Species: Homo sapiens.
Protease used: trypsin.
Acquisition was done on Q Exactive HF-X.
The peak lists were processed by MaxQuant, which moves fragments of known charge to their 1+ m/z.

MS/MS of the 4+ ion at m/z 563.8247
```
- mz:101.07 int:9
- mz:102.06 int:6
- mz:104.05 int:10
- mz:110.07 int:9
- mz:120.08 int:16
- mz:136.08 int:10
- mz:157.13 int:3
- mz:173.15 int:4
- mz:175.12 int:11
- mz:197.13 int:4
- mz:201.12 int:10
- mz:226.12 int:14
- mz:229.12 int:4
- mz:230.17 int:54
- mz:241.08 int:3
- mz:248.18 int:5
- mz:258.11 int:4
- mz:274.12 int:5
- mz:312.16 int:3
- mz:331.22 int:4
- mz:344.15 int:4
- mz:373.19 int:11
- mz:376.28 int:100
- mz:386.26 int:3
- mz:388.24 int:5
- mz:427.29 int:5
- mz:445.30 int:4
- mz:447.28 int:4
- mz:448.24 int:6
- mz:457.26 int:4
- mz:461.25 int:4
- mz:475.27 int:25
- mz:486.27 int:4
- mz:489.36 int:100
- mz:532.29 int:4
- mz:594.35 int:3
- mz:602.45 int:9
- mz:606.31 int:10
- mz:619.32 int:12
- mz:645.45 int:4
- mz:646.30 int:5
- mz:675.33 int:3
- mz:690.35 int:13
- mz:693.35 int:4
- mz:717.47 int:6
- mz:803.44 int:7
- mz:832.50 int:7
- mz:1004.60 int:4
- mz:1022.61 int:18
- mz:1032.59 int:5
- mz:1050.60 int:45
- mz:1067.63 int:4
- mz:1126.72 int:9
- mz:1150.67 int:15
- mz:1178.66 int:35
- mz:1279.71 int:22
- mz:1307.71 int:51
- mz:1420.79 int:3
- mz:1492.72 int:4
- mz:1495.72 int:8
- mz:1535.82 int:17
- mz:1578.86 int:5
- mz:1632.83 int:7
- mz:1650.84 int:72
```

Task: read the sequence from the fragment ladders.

Precursor: m/z 563.8247; charge: 4+; neutral mass: 2251.270 Da.

From the C-terminus, the y series, with water plus one proton (19.018) as its origin:
y1 376.28: +357.26 = K(+229.16)
y2 489.36: +113.08 = L/I
y3 602.45: +113.09 = L/I
y4 717.47: +115.02 = D
y5 832.50: +115.03 = D
From: last y ion; to: whole peptide (MH+); difference: 1419.78 = residues left unassigned

b series (read from the N-terminus; start 1.007, a proton):
b1 331.22: +330.21 = T with the terminal +229.16
b2 388.24: +57.02 = G
b3 475.27: +87.03 = S
b4 606.31: +131.04 = M
b5 693.35: +87.04 = S
b6 1050.60: +357.25 = K(+229.16)
b7 1178.66: +128.06 = Q
b8 1307.71: +129.05 = E
b9 1420.79: +113.08 = L/I
b10 1535.82: +115.03 = D
b11 1650.84: +115.02 = D
How far from the last b ion to MH+ minus water? 583.43 = residues left unassigned

With a calculated mass of 2251.270 Da, (+229.16)-TGSMSK(+229.16)QELDDILK(+229.16) is the matched peptide. The masses do not tell L from I, so that choice is not read from the ladders.

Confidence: very high, 99%
Fragment ions:
* 101.07 = immonium Q
* 102.06 = immonium E
* 104.05 = immonium M
* 201.12 = int(LD-28)
* 229.12 = int(LD)
* 230.17 = whole tag
* 258.11 = int(QE)
* 331.22 = b1
* 344.15 = int(LDD)
* 376.28 = y1
* 388.24 = b2
* 427.29 = int(SK(+229.16)-18)
* 445.30 = int(SK(+229.16))
* 447.28 = a3
* 457.26 = b3-18
* 475.27 = b3
* 489.36 = y2
* 602.45 = y3
* 606.31 = b4
* 675.33 = b5-18
* 693.35 = b5
* 717.47 = y4
* 832.50 = y5
* 1022.61 = a6
* 1032.59 = b6-18
* 1050.60 = b6
* 1150.67 = a7
* 1178.66 = b7
* 1279.71 = a8
* 1307.71 = b8
* 1420.79 = b9
* 1535.82 = b10
* 1632.83 = b11-18
* 1650.84 = b11